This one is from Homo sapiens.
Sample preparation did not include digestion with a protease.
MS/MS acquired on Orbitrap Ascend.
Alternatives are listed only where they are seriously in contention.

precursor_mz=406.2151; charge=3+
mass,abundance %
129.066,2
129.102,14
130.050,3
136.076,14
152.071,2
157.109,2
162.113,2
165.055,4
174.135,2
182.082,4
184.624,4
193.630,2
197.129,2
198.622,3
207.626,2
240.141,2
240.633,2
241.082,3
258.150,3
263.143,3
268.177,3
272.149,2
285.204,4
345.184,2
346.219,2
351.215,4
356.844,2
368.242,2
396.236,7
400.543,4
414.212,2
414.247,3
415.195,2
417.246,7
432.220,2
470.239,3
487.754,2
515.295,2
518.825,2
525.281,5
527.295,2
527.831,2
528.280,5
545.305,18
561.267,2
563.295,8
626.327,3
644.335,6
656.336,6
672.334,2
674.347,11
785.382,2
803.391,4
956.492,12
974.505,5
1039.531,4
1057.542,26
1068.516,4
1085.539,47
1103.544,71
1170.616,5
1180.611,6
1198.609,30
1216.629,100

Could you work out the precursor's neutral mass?
The m/z less the proton mass (1.00728), all multiplied by 3, is 1215.623 Da.

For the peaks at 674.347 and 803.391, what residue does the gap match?
Here the gap is 129.044, a match for glutamate (E) with its residue mass of 129.043.

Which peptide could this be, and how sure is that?
RKEEEQREI
Assignment confidence: firm, 99%
Close rivals: none in contention

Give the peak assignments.
417.246 -> y3+; 545.305 -> y4+; 674.347 -> y5+; 803.391 -> y6+; 285.204 -> b2+; 414.247 -> b3+; 207.626 -> b3++; 272.149 -> b4++; 672.334 -> b5+; 956.492 -> b7+; 1085.539 -> b8+; 527.295 -> y4-H2O+; 528.280 -> y4-NH3+; 656.336 -> y5-H2O+; 785.382 -> y6-H2O+; 268.177 -> b2-NH3+; 396.236 -> b3-H2O+; 198.622 -> b3-H2O++; 525.281 -> b4-H2O+; 263.143 -> b4-H2O++; 470.239 -> b7-NH3++; 1068.516 -> b8-NH3+; 644.335 -> a5+; 1057.542 -> a8+; 400.543 -> p-NH3+++; 1216.629 -> p+; 414.212 -> int EQR